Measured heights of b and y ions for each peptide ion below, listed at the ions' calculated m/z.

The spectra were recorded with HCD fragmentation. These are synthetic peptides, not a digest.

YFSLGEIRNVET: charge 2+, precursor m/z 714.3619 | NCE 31
120.066 214 y1
311.139 595 b2
398.171 357 b3
618.321 143 y5
731.405 309 y6
860.447 166 y7
917.469 904 y8
966.504 48 b8
1030.553 309 y9
1080.547 71 b9
1117.585 999 y10
1179.616 119 b10
1264.653 95 y11
1308.658 48 b11

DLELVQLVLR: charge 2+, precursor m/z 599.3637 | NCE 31
175.119 133 y1
229.118 581 b2
288.203 214 y2
314.711 20 y5(2+)
358.161 805 b3
364.245 20 y6(2+)
387.271 214 y3
471.245 296 b4
500.355 296 y4
570.313 71 b5
628.414 979 y5
698.372 31 b6
727.482 999 y6
811.456 41 b7
840.567 734 y7
969.609 540 y8

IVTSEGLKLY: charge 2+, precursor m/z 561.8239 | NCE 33
182.081 250 y1
213.160 829 b2
295.165 130 y2
314.207 120 b3
405.224 20 y7(2+)
423.260 440 y3
455.748 30 y8(2+)
530.282 10 b5
536.344 50 y4
587.304 60 b6
593.366 230 y5
700.388 40 b7
722.408 180 y6
809.440 300 y7
828.483 100 b8
910.488 999 y8
941.567 70 b9
1009.556 140 y9

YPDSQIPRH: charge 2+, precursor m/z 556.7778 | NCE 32
156.077 360 y1
261.123 90 b2
369.206 30 y6(2+)
376.150 80 b3
409.231 739 y3
463.182 40 b4
475.246 999 y8(2+)
522.315 240 y4
591.241 40 b5
650.373 160 y5
704.325 30 b6
737.405 539 y6
852.432 849 y7
949.485 330 y8
957.479 40 b8

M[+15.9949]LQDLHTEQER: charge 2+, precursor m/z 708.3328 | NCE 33
175.119 310 y1
261.127 180 b2
304.162 170 y2
389.185 190 b3
400.188 170 y6(2+)
432.220 270 y3
456.730 100 y7(2+)
504.212 220 b4
514.244 90 y8(2+)
561.263 250 y4
578.273 160 y9(2+)
634.815 110 y10(2+)
662.310 709 y5
799.369 999 y6
912.453 529 y7
1027.480 739 y8
1155.539 390 y9

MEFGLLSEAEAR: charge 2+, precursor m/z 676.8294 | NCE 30
175.119 60 y1
246.156 160 y2
261.090 599 b2
375.199 30 y3
408.159 70 b3
446.236 160 y4
465.180 100 b4
546.788 30 y10(2+)
575.278 180 y5
578.264 70 b5
662.310 989 y6
691.348 30 b6
775.394 999 y7
888.479 250 y8
945.500 709 y9
1092.568 729 y10
1221.611 90 y11

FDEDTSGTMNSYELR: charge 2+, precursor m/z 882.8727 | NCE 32
175.119 230 y1
263.103 649 b2
288.203 350 y2
392.145 160 b3
417.246 150 y3
507.172 170 b4
580.309 160 y4
608.220 60 b5
667.341 270 y5
695.252 20 b6
781.384 410 y6
853.321 20 b8
912.424 490 y7
1013.472 330 y8
1070.494 979 y9
1157.526 999 y10
1258.573 480 y11
1373.600 330 y12
1502.643 100 y13
1617.670 50 y14

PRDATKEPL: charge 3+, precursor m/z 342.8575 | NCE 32
127.584 85 b2(2+)
132.102 308 y1
185.098 786 b3(2+)
220.616 149 b4(2+)
229.155 999 y2
254.161 489 b2
271.140 32 b5(2+)
335.188 149 b6(2+)
369.188 829 b3
399.709 850 b7(2+)
440.225 521 b4
448.235 202 b8(2+)
486.292 74 y4
541.273 786 b5
669.368 521 b6
798.410 96 b7